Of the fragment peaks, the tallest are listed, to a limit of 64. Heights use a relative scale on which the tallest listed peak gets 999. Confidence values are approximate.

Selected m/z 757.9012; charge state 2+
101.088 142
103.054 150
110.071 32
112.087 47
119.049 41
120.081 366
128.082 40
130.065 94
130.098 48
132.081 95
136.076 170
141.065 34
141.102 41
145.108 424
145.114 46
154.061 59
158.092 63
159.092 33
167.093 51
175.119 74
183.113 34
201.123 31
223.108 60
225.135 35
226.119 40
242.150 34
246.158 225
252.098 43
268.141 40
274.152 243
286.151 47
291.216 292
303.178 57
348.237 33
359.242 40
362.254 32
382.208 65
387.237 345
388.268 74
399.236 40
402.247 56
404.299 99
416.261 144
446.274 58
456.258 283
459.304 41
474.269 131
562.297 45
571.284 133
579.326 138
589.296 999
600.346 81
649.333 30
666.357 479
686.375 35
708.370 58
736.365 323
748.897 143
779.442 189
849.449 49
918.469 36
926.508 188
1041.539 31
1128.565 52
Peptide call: (+144.10)-ELSDFISYLQR
Match confidence: 0.99
Not ruled out: none close
PTMs: an iTRAQ 4-plex tag on the N-terminus | Elemental formula: C66[13C]3H107N16[15N]O21 | Theoretical neutral mass: 1513.7898 Da | Precursor error: -1.3 ppm | Explained intensity: 75% | Protein: Protein disulfide-isomerase A3 (PDIA3, P30101) | Organism: Homo sapiens | Order taken from the database: none
Fragment matches:
101.088 142 unassigned
103.054 150 unassigned
110.071 32 unassigned
112.087 47 immonium R-NH3
119.049 41 unassigned
120.081 366 immonium F
128.082 40 unassigned
130.065 94 unassigned
130.098 48 unassigned
132.081 95 unassigned
136.076 170 immonium Y
141.065 34 unassigned
141.102 41 unassigned
145.108 424 intact tag
145.114 46 unassigned
154.061 59 unassigned
158.092 63 y1-NH3
159.092 33 unassigned
167.093 51 unassigned
175.119 74 y1
183.113 34 int. LS-H2O
201.123 31 int. LS
223.108 60 unassigned
225.135 35 unassigned
226.119 40 unassigned
242.150 34 int. LQ
246.158 225 a1
252.098 43 unassigned
268.141 40 unassigned
274.152 243 b1
286.151 47 y2-NH3
291.216 292 unassigned
303.178 57 y2
348.237 33 unassigned
359.242 40 a2
362.254 32 unassigned
382.208 65 unassigned
387.237 345 b2
388.268 74 unassigned
399.236 40 y3-NH3
402.247 56 unassigned
404.299 99 unassigned
416.261 144 y3
446.274 58 a3
456.258 283 b3-H2O
459.304 41 unassigned
474.269 131 b3
562.297 45 y4-NH3
571.284 133 b4-H2O
579.326 138 y4
589.296 999 b4
600.346 81 unassigned
649.333 30 y5-NH3
666.357 479 y5
686.375 35 unassigned
708.370 58 a5
736.365 323 b5
748.897 143 precursor-H2O(2+)
779.442 189 y6
849.449 49 b6
918.469 36 b7-H2O
926.508 188 y7
1041.539 31 y8
1128.565 52 y9

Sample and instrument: Sample from Homo sapiens. Conditions of this sample: material: brain vessel tissue; groups in itraq mix: control and three intracranial aneurysm subgroups (pooled). Digestion of the proteins employed trypsin. Instrument and fragmentation method: LTQ Orbitrap, HCD.